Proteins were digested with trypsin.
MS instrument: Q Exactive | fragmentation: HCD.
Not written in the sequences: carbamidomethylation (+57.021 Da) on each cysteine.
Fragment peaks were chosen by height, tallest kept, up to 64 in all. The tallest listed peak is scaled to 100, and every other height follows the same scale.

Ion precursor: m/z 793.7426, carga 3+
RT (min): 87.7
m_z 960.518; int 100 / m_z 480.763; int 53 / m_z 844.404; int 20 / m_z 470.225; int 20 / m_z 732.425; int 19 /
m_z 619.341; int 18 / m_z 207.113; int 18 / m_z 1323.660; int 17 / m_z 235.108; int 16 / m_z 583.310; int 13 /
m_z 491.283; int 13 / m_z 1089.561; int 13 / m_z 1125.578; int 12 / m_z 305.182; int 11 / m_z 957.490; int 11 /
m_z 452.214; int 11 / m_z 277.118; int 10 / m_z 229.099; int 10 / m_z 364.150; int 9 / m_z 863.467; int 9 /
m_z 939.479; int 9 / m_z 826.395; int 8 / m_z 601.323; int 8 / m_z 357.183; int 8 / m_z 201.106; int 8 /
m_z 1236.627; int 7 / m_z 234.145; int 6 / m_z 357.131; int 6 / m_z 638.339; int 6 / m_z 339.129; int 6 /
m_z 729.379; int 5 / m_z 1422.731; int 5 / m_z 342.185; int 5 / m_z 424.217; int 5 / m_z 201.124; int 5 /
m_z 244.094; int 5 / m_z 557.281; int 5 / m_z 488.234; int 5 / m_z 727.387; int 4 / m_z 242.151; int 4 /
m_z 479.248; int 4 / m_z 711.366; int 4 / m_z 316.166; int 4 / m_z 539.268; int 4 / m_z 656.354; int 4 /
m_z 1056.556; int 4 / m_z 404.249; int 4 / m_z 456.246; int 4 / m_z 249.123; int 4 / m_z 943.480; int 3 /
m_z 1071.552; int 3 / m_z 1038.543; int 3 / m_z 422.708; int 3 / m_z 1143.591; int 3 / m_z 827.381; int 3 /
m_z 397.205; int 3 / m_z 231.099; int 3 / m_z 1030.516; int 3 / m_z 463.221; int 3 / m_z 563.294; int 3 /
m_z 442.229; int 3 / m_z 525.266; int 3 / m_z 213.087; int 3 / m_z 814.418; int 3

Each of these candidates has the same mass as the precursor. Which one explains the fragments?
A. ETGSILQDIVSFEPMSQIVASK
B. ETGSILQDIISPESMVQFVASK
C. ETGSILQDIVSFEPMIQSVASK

C fits best. Matched b and y ions by option: 20 for A, 12 for B and 22 for C.

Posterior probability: 99%
Fragment assignments:
234.145,y_2
305.182,y_3
404.249,y_4
491.283,y_5
619.341,y_6
732.425,y_7
863.467,y_8
960.518,y_9
480.763,y_9++
1089.561,y_10
1236.627,y_11
1323.660,y_12
1422.731,y_13
1125.578,y_21++
231.099,b_2
488.234,b_5
601.323,b_6
729.379,b_7
844.404,b_8
957.490,b_9
1056.556,b_10
1143.591,b_11
1071.552,y_10-H2O
213.087,b_2-H2O
470.225,b_5-H2O
583.310,b_6-H2O
711.366,b_7-H2O
826.395,b_8-H2O
827.381,b_8-NH3
939.479,b_9-H2O
1038.543,b_10-H2O
201.106,int. PM-CO
201.124,int. SI
207.113,int. SF-CO
229.099,int. PM
235.108,int. SF
242.151,int. LQ
244.094,int. QD
249.123,int. FE-CO
277.118,int. FE
342.185,int. PMI
364.150,int. SFE
456.246,int. QDIV
463.221,int. VSFE